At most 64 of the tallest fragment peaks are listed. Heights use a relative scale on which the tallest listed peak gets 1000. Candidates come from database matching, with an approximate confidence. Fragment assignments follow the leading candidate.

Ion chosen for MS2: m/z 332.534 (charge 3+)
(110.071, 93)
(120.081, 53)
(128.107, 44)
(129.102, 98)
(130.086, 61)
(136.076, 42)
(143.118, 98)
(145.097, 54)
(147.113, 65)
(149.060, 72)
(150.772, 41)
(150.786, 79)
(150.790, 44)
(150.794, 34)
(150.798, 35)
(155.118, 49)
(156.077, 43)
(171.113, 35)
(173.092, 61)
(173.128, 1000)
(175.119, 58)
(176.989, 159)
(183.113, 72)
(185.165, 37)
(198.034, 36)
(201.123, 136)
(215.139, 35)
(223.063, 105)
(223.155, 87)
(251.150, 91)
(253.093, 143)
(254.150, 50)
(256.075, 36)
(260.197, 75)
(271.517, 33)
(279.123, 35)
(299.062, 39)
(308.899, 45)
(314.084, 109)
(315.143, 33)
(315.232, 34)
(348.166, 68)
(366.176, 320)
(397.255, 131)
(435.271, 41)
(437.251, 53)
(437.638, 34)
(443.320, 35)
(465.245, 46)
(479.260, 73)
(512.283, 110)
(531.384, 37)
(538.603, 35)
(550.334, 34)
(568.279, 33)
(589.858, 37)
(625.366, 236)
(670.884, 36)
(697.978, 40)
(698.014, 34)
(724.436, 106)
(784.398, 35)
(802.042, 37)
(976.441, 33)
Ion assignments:
m/z 147.11: y1
m/z 260.20: y2
m/z 397.26: y3
m/z 512.28: y4
m/z 625.37: y5
m/z 724.44: y6
m/z 171.11: b2
m/z 129.10: y1-H2O
m/z 130.09: y1-NH3
m/z 254.15: b3-H2O
m/z 143.12: a2
m/z 366.18: int IDH
m/z 465.25: int VIDH
m/z 479.26: int IDHI
m/z 110.07: immonium H
ID: VATVIDHIK (confidence 0.99)
Mods: none; Molecular formula: C45H78N12O13; Intensity explained: 31%; Bonds covered: 7 of 8; Protein match: Uncharacterized protein (CHLRE_08g359600v5, A0A2K3DGF2); Neutral mass: 994.580 Da; Order not shown by the fragments: V1-A2

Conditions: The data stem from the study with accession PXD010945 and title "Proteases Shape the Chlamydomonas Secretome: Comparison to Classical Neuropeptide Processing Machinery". The sample derives from Chlamydomonas reinhardtii. Soluble secretome of mating Chlamydomonas reinhardtii gametes (plus and minus mixed) was analysed to find proteases and cleaved extracellular matrix proteins such as pherophorins. Proteins were fractionated by SDS-PAGE gel slices and identified by LC-MS/MS. Runs are replicate secretome preparations without a comparison between conditions. Conditions of this sample: material: soluble secretome of mating gametes; extract: SDS-PAGE gel slice, tryptic digest. Digestion: trypsin. Acquired on Orbitrap Fusion.